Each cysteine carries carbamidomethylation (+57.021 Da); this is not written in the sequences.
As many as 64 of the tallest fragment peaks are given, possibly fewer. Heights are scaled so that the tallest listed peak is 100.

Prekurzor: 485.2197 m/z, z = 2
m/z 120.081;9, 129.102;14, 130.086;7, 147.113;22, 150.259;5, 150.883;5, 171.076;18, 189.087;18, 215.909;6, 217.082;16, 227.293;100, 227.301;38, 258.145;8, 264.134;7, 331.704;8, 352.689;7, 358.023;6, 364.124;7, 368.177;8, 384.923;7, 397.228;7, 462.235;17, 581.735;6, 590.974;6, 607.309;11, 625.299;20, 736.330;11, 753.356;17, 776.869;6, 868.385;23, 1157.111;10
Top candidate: TDQYWEK (almost certain)
Molecular formula: C44H60N10O15
Bond coverage: 5 of 6
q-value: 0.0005
Protein's organism: Homo sapiens
Measured neutral mass: 968.425 Da
Stretches of unproven order: W5-E6
Fragment assignments:
129.102 y1-H2O
130.086 y1-NH3
147.113 y1
189.087 a2
217.082 b2
258.145 y2-H2O
368.177 y5-H2O²⁺
462.235 y3
625.299 y4
736.330 y5-NH3
753.356 y5
868.385 y6

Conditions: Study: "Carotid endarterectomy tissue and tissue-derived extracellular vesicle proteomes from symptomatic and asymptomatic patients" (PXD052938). Derived from Homo sapiens. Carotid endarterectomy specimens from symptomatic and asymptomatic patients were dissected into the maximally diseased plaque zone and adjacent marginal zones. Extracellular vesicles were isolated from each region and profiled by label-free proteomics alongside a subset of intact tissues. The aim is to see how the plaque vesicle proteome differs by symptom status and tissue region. Digested with trypsin. Fragmentation by HCD; spectra measured on Orbitrap Exploris 480.